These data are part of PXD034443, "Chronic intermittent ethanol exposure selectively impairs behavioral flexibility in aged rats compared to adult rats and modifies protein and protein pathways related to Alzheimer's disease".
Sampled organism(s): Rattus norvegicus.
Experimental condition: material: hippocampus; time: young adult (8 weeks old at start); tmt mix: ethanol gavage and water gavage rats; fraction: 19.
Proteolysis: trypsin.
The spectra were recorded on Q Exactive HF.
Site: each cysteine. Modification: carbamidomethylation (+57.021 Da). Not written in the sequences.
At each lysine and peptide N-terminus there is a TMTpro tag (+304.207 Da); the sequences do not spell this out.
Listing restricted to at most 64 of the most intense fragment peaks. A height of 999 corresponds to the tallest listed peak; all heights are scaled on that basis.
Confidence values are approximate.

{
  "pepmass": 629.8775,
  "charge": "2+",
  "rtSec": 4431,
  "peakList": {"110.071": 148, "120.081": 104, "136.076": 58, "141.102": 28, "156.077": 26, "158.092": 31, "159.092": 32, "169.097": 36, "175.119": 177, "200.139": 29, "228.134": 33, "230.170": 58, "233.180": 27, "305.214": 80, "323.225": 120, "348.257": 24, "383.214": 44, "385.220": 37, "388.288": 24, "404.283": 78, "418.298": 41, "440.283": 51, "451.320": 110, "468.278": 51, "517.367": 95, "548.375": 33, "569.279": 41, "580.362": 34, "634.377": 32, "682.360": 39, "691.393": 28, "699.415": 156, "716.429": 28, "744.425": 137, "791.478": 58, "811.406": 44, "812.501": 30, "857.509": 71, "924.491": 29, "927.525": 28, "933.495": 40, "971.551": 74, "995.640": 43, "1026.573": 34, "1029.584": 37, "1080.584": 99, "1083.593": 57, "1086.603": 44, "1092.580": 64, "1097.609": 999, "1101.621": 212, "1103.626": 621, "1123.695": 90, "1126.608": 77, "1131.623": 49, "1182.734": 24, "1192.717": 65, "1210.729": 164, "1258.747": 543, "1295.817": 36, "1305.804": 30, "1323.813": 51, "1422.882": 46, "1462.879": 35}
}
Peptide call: YYLLNIR
Probability: 90%
Close rivals: none close
PTMs: only the fixed ones
Molecular formula: C54[13C]7H96N12[15N]2O14
Bonds covered: 5 of 6
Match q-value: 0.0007
Protein match: Protein wntless homolog (Wls, Q6P689)
Order not fixed by the main ion series: Y2-L3
Explained peaks: 1258.75 is parent; 175.12 is y1; 744.43 is b3; 305.21 is cleaved tag; 971.55 is b5; 857.51 is b4; 791.48 is y6; 136.08 is Y immonium; 440.28 is a1; 468.28 is b1; 385.22 is y3-NH3; 158.09 is y1-NH3; 716.43 is a3